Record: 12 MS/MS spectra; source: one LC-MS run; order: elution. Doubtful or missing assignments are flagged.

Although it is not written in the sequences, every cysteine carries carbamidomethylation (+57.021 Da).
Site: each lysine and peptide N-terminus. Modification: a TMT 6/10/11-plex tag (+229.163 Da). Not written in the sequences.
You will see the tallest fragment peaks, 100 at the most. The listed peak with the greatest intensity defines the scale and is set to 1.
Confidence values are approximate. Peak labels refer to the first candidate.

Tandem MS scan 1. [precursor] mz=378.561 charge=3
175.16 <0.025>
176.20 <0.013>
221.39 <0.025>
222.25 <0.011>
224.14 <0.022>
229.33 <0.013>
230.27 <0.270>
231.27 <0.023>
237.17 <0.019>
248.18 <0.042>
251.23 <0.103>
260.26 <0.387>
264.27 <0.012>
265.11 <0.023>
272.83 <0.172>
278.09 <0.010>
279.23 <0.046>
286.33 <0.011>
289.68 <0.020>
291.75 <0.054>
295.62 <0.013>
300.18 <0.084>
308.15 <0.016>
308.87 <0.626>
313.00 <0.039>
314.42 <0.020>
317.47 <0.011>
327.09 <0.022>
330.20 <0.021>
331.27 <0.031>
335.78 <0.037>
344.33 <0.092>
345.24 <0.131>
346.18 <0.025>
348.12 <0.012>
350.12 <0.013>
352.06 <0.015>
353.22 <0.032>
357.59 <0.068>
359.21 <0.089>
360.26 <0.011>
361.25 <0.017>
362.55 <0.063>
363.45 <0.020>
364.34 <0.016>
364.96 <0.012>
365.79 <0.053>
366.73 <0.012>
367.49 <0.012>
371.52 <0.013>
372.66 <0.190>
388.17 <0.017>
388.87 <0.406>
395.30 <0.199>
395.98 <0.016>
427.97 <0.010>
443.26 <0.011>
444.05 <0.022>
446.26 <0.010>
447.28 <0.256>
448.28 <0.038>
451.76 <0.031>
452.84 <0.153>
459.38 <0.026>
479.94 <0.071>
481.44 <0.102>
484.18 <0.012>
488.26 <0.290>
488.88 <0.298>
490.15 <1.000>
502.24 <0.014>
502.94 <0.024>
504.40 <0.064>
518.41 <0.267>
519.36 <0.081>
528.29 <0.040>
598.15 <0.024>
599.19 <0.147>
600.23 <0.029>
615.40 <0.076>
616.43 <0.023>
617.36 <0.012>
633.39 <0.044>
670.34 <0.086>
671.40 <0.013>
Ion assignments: no ion series assigned
Leading candidate: no peptide assigned
Measured neutral mass: 1132.661 Da

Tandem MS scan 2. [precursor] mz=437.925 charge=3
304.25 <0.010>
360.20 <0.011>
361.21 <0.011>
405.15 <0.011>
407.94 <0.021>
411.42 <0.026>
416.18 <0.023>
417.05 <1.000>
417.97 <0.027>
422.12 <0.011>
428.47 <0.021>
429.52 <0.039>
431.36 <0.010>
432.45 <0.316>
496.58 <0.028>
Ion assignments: no ion series assigned
Leading candidate: unidentified
Measured neutral mass: 1310.753 Da

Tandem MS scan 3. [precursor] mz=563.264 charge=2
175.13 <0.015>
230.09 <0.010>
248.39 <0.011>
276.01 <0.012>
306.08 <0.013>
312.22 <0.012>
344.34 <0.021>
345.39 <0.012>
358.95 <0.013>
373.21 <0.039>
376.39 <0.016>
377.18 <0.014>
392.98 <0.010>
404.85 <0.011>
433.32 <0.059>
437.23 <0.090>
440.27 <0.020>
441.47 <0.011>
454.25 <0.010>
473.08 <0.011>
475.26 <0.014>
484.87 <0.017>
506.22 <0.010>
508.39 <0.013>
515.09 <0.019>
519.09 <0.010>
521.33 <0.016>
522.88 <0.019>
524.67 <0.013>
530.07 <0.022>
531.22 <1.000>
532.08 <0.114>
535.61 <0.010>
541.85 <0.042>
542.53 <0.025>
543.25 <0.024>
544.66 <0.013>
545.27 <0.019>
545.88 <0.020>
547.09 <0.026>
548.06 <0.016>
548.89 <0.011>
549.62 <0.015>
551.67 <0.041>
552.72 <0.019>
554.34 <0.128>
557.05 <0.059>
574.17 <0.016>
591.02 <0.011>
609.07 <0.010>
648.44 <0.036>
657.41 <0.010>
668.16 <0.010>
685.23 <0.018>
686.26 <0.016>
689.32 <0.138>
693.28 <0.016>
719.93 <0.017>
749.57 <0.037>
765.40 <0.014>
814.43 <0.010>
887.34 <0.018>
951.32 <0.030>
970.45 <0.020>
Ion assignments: no ion series assigned
Leading candidate: not identified
Measured neutral mass: 1124.513 Da

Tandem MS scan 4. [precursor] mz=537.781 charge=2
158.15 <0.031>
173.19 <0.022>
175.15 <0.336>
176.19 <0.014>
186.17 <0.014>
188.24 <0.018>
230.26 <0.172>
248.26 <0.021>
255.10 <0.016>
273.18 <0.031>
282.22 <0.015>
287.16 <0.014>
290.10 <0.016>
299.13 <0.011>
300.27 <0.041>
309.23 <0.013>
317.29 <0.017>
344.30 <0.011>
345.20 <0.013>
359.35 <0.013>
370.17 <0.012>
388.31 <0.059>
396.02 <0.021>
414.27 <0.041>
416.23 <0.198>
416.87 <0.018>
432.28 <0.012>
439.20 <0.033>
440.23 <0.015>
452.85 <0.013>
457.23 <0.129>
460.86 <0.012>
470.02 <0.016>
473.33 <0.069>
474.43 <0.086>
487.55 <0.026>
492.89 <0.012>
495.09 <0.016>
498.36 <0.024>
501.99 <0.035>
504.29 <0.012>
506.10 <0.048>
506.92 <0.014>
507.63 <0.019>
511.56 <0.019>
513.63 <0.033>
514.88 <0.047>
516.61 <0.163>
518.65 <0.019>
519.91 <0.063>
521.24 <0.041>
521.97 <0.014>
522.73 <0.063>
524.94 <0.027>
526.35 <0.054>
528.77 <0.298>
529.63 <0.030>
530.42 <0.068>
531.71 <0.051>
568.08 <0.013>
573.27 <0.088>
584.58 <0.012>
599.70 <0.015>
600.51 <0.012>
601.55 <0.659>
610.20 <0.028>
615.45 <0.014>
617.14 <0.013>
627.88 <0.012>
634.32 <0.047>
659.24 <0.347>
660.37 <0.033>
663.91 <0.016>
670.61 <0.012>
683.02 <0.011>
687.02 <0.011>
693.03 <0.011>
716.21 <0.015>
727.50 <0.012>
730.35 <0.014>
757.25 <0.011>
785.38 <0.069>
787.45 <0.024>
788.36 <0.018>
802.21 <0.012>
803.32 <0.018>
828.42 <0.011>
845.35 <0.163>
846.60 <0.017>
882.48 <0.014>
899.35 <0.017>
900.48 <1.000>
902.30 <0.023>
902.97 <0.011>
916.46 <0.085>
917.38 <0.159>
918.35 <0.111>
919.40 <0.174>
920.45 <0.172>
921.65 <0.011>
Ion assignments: 175.15 = y_1 +R | 474.43 = y_4 +PSD | 659.24 = y_7 +GGA | 416.23 = b_1 +W | 473.33 = b_2 +G | 530.42 = b_3 +G | 601.55 = b_4 +A | 785.38 = b_6 +PS | 900.48 = b_7 +D | 158.15 = y_1-17 | 457.23 = y_4-17 | 388.31 = a_1 | 573.27 = a_4 | 528.77 = parent-18^2+ | 660.37 = y_7 M+1
Leading candidate: WGGAPSDR
Match confidence: 0.65
Alternative assignments: another sequence or form [0.35]
Measured neutral mass: 1073.547 Da

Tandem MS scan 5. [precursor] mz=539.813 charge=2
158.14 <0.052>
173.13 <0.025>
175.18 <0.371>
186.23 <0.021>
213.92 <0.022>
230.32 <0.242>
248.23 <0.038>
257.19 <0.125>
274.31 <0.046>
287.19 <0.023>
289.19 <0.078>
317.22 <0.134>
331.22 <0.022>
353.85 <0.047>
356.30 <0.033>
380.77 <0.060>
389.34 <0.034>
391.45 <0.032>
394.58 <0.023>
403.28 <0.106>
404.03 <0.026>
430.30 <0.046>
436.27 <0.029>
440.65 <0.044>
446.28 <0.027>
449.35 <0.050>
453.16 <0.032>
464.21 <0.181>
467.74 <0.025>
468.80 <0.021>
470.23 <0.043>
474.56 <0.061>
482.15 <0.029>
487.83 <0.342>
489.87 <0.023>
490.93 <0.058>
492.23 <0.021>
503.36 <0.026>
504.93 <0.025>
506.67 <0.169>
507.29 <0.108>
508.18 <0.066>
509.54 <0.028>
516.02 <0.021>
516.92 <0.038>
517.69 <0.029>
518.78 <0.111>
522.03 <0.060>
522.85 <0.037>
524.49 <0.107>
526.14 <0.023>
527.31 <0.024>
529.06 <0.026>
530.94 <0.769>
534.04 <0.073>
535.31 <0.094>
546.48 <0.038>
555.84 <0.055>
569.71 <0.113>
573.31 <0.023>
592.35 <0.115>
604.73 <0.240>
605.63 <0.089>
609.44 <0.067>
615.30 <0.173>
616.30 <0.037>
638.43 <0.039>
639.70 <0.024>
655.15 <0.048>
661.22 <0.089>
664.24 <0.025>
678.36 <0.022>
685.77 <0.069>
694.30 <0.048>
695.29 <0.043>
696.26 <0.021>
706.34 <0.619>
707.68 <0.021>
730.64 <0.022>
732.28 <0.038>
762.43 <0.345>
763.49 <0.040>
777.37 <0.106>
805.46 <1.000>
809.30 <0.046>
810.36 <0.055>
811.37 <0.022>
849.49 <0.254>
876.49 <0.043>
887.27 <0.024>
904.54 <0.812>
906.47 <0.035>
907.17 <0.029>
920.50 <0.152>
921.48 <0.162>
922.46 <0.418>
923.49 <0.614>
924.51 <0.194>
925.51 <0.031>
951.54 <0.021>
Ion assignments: 175.18 = y_1 +R | 274.31 = y_2 +V | 615.30 = y_6 | 762.43 = y_7 +F | 317.22 = b_1 +S | 464.21 = b_2 +F | 535.31 = b_3 +A | 592.35 = b_4 +G | 706.34 = b_5 +N | 805.46 = b_6 +V | 904.54 = b_7 +V | 158.14 = y_1-17 | 257.19 = y_2-17 | 527.31 = y_5-17 | 446.28 = b_2-18 | 289.19 = a_1 | 436.27 = a_2 | 507.29 = a_3 | 530.94 = parent-18^2+ | 616.30 = y_6 M+1 | 763.49 = y_7 M+1
Leading candidate: SFAGNVVR
Match confidence: 0.90
Alternative assignments: n/a
Protein's organism: Paratrimastix pyriformis | Measured neutral mass: 1077.611 Da

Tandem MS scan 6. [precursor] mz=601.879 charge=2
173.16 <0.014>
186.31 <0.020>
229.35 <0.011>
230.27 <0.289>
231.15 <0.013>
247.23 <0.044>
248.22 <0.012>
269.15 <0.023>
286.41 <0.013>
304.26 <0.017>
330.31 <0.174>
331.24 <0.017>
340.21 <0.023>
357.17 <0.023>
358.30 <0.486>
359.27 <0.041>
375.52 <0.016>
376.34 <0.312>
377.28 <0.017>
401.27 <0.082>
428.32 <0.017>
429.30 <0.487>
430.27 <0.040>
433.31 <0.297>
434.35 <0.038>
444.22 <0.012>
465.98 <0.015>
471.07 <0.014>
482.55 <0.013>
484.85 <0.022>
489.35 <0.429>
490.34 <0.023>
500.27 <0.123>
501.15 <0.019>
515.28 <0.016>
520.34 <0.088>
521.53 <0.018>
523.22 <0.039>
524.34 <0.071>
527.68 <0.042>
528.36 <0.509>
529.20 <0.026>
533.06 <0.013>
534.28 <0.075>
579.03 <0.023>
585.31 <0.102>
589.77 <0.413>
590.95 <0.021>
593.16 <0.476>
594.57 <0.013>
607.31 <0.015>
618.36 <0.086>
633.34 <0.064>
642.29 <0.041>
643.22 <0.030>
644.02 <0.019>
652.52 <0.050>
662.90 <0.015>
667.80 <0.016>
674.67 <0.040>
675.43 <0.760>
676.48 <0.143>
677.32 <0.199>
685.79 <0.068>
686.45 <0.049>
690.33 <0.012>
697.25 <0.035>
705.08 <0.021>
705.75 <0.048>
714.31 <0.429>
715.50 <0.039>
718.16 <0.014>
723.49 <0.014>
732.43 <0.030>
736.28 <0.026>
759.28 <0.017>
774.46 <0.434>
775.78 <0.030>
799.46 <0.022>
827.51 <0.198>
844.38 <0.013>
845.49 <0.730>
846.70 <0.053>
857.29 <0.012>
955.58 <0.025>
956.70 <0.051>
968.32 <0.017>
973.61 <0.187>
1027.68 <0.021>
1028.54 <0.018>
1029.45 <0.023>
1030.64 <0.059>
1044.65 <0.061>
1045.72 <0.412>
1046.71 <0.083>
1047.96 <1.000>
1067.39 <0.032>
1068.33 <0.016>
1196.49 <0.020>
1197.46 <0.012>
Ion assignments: 376.34 = y_1 +K | 489.35 = y_2 +I | 675.43 = y_4 +EG | 774.46 = y_5 +V | 845.49 = y_6 +A | 429.30 = b_2 +QA | 528.36 = b_3 +V | 714.31 = b_5 +EG | 827.51 = b_6 +I | 330.31 = a_1 | 401.27 = a_2 | 500.27 = a_3 | 686.45 = a_5 | 799.46 = a_6 | 358.30 = b_1 or y_1-18 | 593.16 = parent-18^2+ | 377.28 = y_1 M+1 | 430.27 = b_2 M+1 | 490.34 = y_2 M+1 | 529.20 = b_3 M+1 | 676.48 = y_4 M+1 | 715.50 = b_5 M+1
Leading candidate: QAVEGIK
Match confidence: 0.35
Alternative assignments: QAVGEIK [0.20]; another sequence or form [0.45]
Measured neutral mass: 1201.743 Da

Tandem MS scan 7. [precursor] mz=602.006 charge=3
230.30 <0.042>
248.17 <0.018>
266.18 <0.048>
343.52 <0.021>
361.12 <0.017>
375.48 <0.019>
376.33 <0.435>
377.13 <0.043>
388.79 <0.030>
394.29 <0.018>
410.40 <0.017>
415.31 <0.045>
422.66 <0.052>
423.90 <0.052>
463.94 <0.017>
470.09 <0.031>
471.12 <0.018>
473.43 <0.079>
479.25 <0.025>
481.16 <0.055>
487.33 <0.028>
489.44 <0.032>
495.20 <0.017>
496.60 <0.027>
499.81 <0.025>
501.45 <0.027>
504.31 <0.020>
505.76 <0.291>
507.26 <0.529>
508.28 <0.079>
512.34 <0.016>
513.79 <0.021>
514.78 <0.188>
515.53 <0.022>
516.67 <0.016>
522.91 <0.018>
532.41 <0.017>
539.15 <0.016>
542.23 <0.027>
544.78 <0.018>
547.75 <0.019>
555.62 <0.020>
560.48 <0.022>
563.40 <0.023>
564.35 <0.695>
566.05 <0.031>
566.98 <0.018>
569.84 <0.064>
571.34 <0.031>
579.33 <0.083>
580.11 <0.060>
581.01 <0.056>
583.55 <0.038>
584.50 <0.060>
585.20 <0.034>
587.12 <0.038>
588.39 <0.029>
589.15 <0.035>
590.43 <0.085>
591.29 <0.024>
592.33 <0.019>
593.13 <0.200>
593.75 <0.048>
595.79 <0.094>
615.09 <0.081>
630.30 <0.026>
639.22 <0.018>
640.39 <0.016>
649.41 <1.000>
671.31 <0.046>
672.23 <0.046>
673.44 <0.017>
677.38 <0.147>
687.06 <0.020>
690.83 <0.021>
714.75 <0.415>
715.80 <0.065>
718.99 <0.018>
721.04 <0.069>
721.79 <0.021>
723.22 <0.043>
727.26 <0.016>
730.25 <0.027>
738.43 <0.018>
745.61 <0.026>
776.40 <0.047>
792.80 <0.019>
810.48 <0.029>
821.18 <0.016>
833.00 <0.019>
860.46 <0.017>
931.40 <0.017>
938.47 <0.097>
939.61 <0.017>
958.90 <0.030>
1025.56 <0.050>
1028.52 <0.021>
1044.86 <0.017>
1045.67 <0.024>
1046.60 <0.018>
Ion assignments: no ion series assigned
Leading candidate: no reliable match
Measured neutral mass: 1802.996 Da

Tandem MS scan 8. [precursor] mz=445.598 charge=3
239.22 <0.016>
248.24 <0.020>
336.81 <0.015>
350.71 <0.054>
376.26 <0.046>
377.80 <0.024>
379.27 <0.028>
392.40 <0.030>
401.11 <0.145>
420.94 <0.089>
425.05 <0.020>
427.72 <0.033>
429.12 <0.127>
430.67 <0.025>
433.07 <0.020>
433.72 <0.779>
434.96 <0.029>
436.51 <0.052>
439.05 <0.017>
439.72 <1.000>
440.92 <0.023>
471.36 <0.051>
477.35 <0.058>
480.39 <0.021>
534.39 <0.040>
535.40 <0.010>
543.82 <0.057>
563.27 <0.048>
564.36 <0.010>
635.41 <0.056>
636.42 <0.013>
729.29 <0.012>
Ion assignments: 420.94 = y_3 +FVR | 534.39 = y_4 +L | 635.41 = y_5 +T | 563.27 = b_3 +LGY | 350.71 = b_4^2+ +H | 401.11 = b_5^2+ +T | 439.72 = parent-18^3+ | 564.36 = b_3 M+1 | 636.42 = y_5 M+1
Leading candidate: LGYHTLFVR
Match confidence: 0.50
Alternative assignments: another sequence or form [0.50]
Measured neutral mass: 1333.772 Da

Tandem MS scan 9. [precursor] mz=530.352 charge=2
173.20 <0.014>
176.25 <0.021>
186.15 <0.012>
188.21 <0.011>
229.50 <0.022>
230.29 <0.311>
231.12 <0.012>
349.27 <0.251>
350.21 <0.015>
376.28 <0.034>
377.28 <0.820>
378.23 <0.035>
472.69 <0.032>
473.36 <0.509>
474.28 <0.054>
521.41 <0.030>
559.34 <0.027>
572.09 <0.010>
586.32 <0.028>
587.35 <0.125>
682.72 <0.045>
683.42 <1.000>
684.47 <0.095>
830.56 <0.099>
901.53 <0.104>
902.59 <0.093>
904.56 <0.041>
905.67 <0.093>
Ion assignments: no ion series assigned
Leading candidate: none found
Measured neutral mass: 1058.689 Da

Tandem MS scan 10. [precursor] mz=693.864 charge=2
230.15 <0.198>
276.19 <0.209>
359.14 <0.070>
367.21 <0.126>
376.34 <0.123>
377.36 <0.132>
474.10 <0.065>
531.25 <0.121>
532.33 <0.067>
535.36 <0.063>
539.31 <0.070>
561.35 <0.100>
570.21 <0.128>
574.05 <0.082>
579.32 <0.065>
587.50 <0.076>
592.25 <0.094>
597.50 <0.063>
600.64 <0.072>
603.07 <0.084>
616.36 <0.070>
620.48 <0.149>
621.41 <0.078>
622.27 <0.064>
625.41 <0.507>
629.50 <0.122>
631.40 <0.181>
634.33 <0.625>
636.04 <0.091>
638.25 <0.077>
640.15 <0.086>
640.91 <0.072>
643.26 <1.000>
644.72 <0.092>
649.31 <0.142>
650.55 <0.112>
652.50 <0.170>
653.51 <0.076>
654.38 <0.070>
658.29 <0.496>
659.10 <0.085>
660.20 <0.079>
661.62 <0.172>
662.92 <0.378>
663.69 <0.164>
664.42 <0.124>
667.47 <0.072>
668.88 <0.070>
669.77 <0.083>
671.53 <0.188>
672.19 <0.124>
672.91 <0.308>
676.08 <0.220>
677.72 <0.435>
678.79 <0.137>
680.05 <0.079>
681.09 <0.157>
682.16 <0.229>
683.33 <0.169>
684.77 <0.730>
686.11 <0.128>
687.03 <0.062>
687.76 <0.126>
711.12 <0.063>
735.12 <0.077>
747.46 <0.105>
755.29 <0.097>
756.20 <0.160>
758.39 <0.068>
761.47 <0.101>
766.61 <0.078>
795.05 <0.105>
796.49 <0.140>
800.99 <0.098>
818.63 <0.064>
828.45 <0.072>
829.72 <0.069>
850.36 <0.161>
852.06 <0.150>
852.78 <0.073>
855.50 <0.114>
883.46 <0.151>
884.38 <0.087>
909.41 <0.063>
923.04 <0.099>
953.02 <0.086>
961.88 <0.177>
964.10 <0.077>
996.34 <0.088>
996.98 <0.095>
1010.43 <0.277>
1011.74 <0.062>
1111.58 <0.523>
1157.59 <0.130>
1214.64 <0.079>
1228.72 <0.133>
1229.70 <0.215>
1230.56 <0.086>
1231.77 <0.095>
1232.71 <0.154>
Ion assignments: 276.19 = y_2 +RT | 909.41 = y_9 | 1010.43 = y_10 +T | 377.36 = b_1 +F | 535.36 = b_3 +TG | 592.25 = b_4 +G | 649.31 = b_5 +G | 796.49 = b_6 +F | 883.46 = b_7 +S | 1111.58 = b_9 +LD | 634.33 = b_10^2+ +R | 631.40 = b_5-18 | 684.77 = parent-18^2+ | 884.38 = b_7 M+1
Leading candidate: FTGGGFSLDRT
Match confidence: 0.99
Alternative assignments: n/a
Protein's organism: Paratrimastix pyriformis | Measured neutral mass: 1385.713 Da

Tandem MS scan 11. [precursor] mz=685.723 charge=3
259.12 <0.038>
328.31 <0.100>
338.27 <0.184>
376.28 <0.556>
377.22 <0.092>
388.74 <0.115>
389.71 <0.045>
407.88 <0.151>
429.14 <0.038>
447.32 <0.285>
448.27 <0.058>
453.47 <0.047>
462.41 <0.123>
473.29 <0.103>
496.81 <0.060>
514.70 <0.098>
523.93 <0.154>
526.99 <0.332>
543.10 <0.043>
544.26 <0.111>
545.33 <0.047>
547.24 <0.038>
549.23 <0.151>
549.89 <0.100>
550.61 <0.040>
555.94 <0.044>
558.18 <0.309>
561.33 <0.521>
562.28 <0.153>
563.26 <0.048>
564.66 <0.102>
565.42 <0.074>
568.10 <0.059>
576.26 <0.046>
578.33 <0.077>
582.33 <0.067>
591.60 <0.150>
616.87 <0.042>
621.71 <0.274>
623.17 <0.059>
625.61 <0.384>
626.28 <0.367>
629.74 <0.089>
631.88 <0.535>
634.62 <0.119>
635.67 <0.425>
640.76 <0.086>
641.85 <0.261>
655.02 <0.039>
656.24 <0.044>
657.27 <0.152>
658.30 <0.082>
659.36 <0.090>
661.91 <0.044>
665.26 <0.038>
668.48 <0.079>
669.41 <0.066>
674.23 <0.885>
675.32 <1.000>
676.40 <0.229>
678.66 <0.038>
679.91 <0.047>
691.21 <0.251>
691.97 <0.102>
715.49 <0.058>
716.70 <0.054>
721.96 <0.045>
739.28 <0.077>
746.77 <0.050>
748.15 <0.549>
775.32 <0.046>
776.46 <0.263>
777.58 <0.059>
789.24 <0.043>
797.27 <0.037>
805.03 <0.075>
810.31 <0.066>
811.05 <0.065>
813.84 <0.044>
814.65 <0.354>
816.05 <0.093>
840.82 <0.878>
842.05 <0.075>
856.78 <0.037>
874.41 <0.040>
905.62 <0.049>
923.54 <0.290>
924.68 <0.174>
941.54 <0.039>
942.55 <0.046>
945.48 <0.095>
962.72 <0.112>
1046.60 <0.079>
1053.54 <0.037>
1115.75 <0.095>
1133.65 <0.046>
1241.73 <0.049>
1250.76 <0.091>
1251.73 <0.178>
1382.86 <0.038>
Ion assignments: 376.28 = y_1 +K | 447.32 = y_2 +A | 561.33 = y_3 +N | 659.36 = y_10^2+ | 576.26 = b_3 +FAQ | 923.54 = b_6 +YAL | 462.41 = b_6^2+ | 526.99 = b_7^2+ +E | 591.60 = b_8^2+ +E | 748.15 = b_11^2+ +SIL | 840.82 = b_13^2+ +NA | 544.26 = y_3-17 | 582.33 = b_8-18^2+ | 545.33 = y_3-17 M+1 | 562.28 = y_3 M+1 | 924.68 = b_6 M+1
Leading candidate: FAQYALEESILNAK
Match confidence: 0.99
Alternative assignments: n/a
Protein's organism: Paratrimastix pyriformis | Measured neutral mass: 2054.147 Da

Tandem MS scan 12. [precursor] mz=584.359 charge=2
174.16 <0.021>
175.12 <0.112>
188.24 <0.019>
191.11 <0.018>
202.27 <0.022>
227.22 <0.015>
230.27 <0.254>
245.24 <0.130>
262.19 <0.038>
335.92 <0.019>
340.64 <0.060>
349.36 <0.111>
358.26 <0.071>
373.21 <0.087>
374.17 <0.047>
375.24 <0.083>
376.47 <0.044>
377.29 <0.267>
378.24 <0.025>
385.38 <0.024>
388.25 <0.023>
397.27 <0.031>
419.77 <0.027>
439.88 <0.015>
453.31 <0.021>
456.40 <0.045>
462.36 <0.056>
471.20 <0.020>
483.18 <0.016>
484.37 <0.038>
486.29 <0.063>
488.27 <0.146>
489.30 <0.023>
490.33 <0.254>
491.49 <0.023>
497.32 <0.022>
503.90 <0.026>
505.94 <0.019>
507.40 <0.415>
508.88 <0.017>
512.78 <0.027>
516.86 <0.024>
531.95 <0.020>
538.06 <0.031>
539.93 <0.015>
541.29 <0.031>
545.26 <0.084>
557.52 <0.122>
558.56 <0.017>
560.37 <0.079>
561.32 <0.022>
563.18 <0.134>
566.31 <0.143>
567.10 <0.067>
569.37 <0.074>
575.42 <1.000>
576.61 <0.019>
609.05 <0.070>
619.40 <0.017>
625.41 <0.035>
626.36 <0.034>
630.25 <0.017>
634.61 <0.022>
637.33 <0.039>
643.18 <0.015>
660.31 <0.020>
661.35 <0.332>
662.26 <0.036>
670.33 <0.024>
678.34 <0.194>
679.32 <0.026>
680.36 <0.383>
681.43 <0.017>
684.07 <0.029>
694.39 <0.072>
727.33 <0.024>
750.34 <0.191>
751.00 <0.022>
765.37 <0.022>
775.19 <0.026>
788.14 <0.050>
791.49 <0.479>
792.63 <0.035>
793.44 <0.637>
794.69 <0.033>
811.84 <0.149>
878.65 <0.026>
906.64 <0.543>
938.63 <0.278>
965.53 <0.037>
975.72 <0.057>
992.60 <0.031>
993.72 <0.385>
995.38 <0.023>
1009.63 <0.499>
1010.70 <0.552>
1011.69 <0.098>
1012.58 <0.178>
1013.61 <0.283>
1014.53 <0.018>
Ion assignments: 175.12 = y_1 +R | 375.24 = y_3 +SL | 488.27 = y_4 +I | 545.26 = y_5 +G | 791.49 = y_7 +VF | 377.29 = b_1 +F | 680.36 = b_4 +VFG | 793.44 = b_5 +I | 993.72 = b_7 +SL | 358.26 = y_3-17 | 349.36 = a_1 | 575.42 = parent-18^2+ | 378.24 = b_1 M+1 | 489.30 = y_4 M+1 | 681.43 = b_4 M+1 | 792.63 = y_7 M+1
Leading candidate: FVFGISLR
Match confidence: 0.45
Alternative assignments: FVFGILSR [0.05]; another sequence or form [0.50]
Measured neutral mass: 1166.703 Da

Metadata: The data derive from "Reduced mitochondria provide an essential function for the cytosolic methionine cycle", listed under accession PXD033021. The origin of the sample is Paratrimastix pyriformis. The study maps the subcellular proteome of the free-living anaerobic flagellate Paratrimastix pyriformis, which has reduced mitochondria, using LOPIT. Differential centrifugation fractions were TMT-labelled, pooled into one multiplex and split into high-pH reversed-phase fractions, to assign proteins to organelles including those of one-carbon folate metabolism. Experimental condition: material: cells; tmt channels: differential centrifugation subcellular fractions (LOPIT). The digesting enzyme was trypsin. Run on Orbitrap Fusion, fragmented with CID. Expect fragment mass errors of up to 0.5 m/z.